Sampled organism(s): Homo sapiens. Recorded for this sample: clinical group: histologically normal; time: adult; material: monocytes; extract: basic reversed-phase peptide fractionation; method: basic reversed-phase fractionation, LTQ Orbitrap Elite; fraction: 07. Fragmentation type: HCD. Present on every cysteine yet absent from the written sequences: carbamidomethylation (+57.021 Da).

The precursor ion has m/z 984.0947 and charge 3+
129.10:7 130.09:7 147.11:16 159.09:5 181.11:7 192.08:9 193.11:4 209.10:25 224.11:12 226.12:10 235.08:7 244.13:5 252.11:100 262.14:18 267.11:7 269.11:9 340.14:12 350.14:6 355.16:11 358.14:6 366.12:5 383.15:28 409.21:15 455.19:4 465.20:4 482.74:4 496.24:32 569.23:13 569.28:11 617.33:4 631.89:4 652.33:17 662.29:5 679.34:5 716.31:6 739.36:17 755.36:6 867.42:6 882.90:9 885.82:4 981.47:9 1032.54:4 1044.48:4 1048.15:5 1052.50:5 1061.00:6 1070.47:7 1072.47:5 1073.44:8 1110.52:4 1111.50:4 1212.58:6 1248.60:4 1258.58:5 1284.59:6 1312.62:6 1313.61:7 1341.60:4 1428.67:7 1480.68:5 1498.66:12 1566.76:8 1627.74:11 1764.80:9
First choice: [Carbamyl]-AHMWFDNQIHEADTTENQSGVSFDK
Assignment confidence: very strong
PTMs: carbamylation on the N-terminus
Elemental formula: C126H180N36O45S
Calculated monoisotopic mass: 2949.2624 Da
Matched intensity: 69%
Bonds covered: 18 of 24
Source protein: Sodium/potassium-transporting ATPase subunit alpha-1 (ATP1A1, P05023)
Taxon: Homo sapiens
Measured neutral mass: 2949.262 Da
Residues the ladder does not order: A1-H2, D6-Q8, A12-D13, G20-V21
Identified fragments:
129.10 7 y1-H2O
130.09 7 y1-NH3
147.11 16 y1
159.09 5 immonium W
181.11 7 n/a
192.08 9 b3^2+
193.11 4 n/a
209.10 25 n/a
224.11 12 a2
226.12 10 n/a
235.08 7 n/a
244.13 5 y2-H2O
252.11 100 b2
262.14 18 y2
267.11 7 internal-HE
269.11 9 internal-HM
340.14 12 n/a
350.14 6 internal-SFD
355.16 11 a3
358.14 6 internal-DNQ
366.12 5 n/a
383.15 28 b3
409.21 15 y3
455.19 4 internal-HMW
465.20 4 internal-MWF
482.74 4 n/a
496.24 32 y4
569.23 13 b4
569.28 11 n/a
617.33 4 n/a
631.89 4 n/a
652.33 17 y6
662.29 5 b10^2+
679.34 5 n/a
716.31 6 b5
739.36 17 y7
755.36 6 n/a
867.42 6 y8
882.90 9 y16^2+
885.82 4 n/a
981.47 9 y9
1032.54 4 n/a
1044.48 4 n/a
1048.15 5 n/a
1052.50 5 n/a
1061.00 6 n/a
1070.47 7 n/a
1072.47 5 n/a
1073.44 8 b8
1110.52 4 y10
1111.50 4 n/a
1212.58 6 n/a
1248.60 4 n/a
1258.58 5 n/a
1284.59 6 y22^2+
1312.62 6 y12
1313.61 7 y12 iso1
1341.60 4 n/a
1428.67 7 n/a
1480.68 5 y14-H2O
1498.66 12 y14
1566.76 8 n/a
1627.74 11 n/a
1764.80 9 y16